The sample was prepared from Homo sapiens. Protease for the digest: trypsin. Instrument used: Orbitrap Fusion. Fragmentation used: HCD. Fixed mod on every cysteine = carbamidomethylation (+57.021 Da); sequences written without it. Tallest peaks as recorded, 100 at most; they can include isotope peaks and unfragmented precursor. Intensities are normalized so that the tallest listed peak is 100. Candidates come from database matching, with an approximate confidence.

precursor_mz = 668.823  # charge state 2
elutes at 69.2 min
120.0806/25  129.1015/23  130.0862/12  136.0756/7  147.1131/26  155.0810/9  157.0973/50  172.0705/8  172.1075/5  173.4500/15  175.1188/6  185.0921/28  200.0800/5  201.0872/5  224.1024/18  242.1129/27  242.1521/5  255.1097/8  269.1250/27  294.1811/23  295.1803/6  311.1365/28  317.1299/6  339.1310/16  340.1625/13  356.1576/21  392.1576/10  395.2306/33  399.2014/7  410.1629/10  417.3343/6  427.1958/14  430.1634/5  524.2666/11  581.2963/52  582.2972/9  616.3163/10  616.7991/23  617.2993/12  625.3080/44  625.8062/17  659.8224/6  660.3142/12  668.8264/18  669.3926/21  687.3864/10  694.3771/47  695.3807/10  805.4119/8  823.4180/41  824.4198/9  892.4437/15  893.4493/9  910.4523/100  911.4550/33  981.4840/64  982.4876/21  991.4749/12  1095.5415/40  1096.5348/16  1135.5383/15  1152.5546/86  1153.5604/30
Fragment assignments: 120.0806 = imm(F), 129.1015 = y1-H2O+, 130.0862 = y1-NH3+, 147.1131 = y1+, 155.0810 = internal-PG, 157.0973 = a2+, 172.0705 = internal-GN, 185.0921 = b2+, 224.1024 = b3-H2O+, 242.1129 = b3+, 269.1250 = internal-PGN, 294.1811 = y2+, 339.1310 = b4-NH3+, 340.1625 = internal-PGNA, 356.1576 = b4+, 395.2306 = y3+, 399.2014 = a5+, 410.1629 = b5-NH3+, 427.1958 = b5+, 524.2666 = y4+, 581.2963 = y5+, 582.2972 = y5+ M+1, 616.7991 = y12-NH3++, 617.2993 = y12-NH3++ M+1, 625.3080 = y12++, 625.8062 = y12++ M+1, 659.8224 = p-H2O++, 660.3142 = p-NH3++, 668.8264 = p++, 694.3771 = y6+, 695.3807 = y6+ M+1, 805.4119 = y7-H2O+, 823.4180 = y7+, 824.4198 = y7+ M+1, 892.4437 = y8-H2O+, 893.4493 = y8-H2O+ M+1, 910.4523 = y8+, 911.4550 = y8+ M+1, 981.4840 = y9+, 982.4876 = y9+ M+1, 1095.5415 = y10+, 1135.5383 = y11-NH3+, 1152.5546 = y11+, 1153.5604 = y11+ M+1
Top hit: SPGNASELGETFK (very strong, 99%)
Explained intensity: 86%
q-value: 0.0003
Protein: Deubiquitinase DESI2 (DESI2, Q9BSY9)
Location: 56-68
Organism: Homo sapiens
Termini: one end was not made by the enzyme
Order taken from the database: none